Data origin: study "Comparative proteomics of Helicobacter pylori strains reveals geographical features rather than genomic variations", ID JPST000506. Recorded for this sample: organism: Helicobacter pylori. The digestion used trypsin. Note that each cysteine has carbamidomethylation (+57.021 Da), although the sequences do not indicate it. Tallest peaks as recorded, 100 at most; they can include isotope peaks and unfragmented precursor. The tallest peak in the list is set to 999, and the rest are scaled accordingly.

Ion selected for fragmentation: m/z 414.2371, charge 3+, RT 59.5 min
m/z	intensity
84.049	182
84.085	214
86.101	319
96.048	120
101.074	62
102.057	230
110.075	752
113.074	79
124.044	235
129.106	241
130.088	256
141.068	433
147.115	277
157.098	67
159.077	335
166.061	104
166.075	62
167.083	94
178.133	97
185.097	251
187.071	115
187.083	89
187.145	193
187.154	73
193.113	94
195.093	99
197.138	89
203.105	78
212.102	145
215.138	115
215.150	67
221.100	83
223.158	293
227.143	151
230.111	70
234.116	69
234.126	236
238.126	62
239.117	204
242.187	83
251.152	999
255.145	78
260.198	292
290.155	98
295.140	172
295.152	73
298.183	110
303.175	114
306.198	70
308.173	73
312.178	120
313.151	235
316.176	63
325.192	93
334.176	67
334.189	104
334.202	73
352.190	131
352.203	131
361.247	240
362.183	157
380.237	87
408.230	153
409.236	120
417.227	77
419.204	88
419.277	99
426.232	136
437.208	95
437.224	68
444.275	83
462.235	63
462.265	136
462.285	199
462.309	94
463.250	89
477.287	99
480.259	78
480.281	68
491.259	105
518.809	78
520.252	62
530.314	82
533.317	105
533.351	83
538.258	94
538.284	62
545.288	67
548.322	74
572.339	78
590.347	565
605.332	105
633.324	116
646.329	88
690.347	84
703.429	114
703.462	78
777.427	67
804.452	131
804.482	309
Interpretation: GELHTIGATTLK, 99%
Formula: C54H93N15O18; Calculated mass: 1239.6823 Da; Precursor mass error: +5.8 ppm; Intensity explained: 29%; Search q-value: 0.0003; Species: Helicobacter pylori; Precursor neutral mass: 1239.689 Da; Order not shown by the fragments: G1-E2, L3-H4
What each peak is: 147.115 is y(1), 260.198 is y(2), 361.247 is y(3), 462.285 is y(4), 533.317 is y(5), 590.347 is y(6), 703.429 is y(7), 804.482 is y(8), 187.071 is b(2), 437.208 is b(4), 538.258 is b(5), 491.259 is b(10)^2+, 130.088 is y(1)-NH3, 242.187 is y(2)-H2O, 444.275 is y(4)-H2O, 572.339 is y(6)-H2O, 462.265 is y(9)-H2O^2+, 518.809 is y(10)-H2O^2+, 419.204 is b(4)-H2O, 520.252 is b(5)-H2O, 633.324 is b(6)-H2O, 690.347 is b(7)-H2O, 159.077 is a(2), 408.230 is p-H2O^3+, 212.102 is internal GAT-H2O, 230.111 is internal GAT